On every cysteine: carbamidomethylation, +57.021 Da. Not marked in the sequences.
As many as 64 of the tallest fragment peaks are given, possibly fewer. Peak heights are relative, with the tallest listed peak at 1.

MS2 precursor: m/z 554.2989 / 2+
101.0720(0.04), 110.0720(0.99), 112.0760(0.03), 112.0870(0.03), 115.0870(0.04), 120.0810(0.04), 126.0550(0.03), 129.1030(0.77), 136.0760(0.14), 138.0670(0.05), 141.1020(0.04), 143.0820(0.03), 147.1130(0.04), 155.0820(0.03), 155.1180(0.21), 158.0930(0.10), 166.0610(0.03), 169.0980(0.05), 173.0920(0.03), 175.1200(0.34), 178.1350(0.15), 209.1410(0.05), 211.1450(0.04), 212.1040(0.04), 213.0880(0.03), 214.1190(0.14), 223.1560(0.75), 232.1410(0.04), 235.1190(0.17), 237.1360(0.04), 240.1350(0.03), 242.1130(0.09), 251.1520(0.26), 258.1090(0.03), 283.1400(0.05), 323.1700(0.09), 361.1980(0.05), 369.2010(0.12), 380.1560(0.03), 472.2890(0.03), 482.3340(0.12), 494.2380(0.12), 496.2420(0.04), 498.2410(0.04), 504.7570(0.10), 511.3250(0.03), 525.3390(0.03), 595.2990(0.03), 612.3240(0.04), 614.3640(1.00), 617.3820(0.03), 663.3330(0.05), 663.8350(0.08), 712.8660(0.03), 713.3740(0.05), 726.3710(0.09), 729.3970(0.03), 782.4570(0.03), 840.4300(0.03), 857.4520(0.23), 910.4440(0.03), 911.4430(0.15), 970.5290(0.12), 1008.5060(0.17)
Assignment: HIQDPALSAR (0.99)
PTMs: none
Formula: C47H78N16O15
Monoisotopic mass: 1106.5833 Da
Protein match: Nucleoporin Nup44 (NCU02473, Q7SG91)
Position in protein: 231-240
Residues the ladder does not order: P5-A9
Identified fragments: 101.0720 -> Imm-Q | 110.0720 -> Imm-H | 112.0870 -> Imm-R-NH3 | 141.1020 -> internal PA-CO | 158.0930 -> y1-NH3 | 169.0980 -> internal PA | 175.1200 -> y1 | 213.0880 -> internal DP | 223.1560 -> a2 | 251.1520 -> b2 | 361.1980 -> b3-H2O | 494.2380 -> b4 | 614.3640 -> y6 | 729.3970 -> y7 | 840.4300 -> y8-NH3 | 857.4520 -> y8 | 970.5290 -> y9

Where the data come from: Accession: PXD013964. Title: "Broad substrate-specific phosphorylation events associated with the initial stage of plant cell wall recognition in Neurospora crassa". Biological source: Neurospora crassa. Conditions of this sample: strain: FGSC 2489; genotype: wild type; medium: Vogel's salts, pre-grown on 2% sucrose; treatment: D-xylose; dose: 2 mM; time: 2 minute. Proteolytic enzyme: trypsin. Spectra were acquired on Q Exactive.